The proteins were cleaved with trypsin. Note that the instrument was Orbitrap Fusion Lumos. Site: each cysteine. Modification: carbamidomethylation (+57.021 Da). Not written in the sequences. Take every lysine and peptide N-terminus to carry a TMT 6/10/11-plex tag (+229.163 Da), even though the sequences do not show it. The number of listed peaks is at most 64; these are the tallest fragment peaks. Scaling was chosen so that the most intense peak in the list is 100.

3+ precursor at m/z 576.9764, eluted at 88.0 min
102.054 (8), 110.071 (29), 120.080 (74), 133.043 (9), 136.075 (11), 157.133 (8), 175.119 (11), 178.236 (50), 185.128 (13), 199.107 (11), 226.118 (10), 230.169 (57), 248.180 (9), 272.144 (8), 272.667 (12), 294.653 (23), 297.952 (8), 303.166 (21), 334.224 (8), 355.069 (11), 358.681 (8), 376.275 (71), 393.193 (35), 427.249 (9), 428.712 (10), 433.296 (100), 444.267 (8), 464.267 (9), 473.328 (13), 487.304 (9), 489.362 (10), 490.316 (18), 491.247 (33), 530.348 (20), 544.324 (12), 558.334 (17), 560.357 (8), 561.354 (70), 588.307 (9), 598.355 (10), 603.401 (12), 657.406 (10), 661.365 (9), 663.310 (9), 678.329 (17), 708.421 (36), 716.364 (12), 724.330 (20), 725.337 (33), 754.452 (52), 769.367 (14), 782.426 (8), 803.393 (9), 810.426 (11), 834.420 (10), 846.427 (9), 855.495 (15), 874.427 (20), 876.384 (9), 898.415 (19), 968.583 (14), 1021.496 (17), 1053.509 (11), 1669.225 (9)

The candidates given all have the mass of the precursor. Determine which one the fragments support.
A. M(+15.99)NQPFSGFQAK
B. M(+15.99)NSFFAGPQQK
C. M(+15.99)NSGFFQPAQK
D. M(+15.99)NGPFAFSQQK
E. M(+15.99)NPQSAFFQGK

Answer: E (M(+15.99)NPQSAFFQGK). How many b and y ions match? 3 for A, 3 for B, 2 for C, 2 for D and 10 for E.

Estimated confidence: near certain
Fragment ions: 120.080 = immonium F, 230.169 = whole tag, 272.667 = y3-NH3^2, 376.275 = y1, 427.249 = b2-CH4SO, 433.296 = y2, 491.247 = b2, 544.324 = y3-NH3, 561.354 = y3, 708.421 = y4, 716.364 = b4, 803.393 = b5, 810.426 = b6-CH4SO, 846.427 = a6, 855.495 = y5, 874.427 = b6, 1021.496 = b7